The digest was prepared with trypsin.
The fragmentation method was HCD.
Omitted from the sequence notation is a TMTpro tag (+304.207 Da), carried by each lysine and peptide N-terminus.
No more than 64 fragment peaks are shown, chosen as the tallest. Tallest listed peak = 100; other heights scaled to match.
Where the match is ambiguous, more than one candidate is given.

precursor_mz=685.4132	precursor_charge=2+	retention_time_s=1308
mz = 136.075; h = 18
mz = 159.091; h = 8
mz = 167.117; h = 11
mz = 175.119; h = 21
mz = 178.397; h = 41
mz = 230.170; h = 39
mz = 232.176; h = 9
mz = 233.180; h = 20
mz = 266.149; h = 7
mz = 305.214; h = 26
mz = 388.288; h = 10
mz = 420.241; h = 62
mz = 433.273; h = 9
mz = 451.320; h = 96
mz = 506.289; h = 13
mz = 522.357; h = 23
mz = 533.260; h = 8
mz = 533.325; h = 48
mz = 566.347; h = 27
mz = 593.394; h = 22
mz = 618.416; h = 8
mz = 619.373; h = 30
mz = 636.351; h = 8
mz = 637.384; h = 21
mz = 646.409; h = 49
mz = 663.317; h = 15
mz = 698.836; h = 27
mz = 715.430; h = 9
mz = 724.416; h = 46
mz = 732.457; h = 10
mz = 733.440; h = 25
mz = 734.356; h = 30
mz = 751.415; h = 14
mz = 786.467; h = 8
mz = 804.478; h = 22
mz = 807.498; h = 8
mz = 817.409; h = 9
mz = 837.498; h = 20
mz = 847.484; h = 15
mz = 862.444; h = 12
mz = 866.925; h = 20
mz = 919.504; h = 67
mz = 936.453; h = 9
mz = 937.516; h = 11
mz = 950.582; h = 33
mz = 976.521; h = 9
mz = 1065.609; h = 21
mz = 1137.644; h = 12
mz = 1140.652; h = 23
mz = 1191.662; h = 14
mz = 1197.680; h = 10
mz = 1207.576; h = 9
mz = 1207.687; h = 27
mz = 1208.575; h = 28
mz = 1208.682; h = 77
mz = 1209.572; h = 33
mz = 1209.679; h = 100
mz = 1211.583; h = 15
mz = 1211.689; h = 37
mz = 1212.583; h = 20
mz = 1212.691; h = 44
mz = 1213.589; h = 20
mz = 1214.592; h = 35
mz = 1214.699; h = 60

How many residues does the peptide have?
7 residues.

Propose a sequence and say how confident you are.
DLLSADK
Confidence in the match: confident, 99%
Other contenders: -

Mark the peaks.
- 451.320: y1+
- 566.347: y2+
- 637.384: y3+
- 724.416: y4+
- 837.498: y5+
- 950.582: y6+
- 420.241: b1+
- 533.325: b2+
- 646.409: b3+
- 733.440: b4+
- 804.478: b5+
- 919.504: b6+
- 619.373: y3-H2O+
- 715.430: b4-H2O+
- 786.467: b5-H2O+
- 618.416: a3+
- 305.214: intact tag

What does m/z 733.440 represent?
The peak at m/z 733.440 is assigned to b4+, which represents the first 4 residues (DLLS), charge 1+.

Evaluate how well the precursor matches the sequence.
Against the calculated m/z of 685.4128, the error is +0.6 ppm.

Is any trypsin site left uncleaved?
No site was missed.

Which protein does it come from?
Aconitate hydratase, mitochondrial (ACO1, P19414), residues 321 to 327.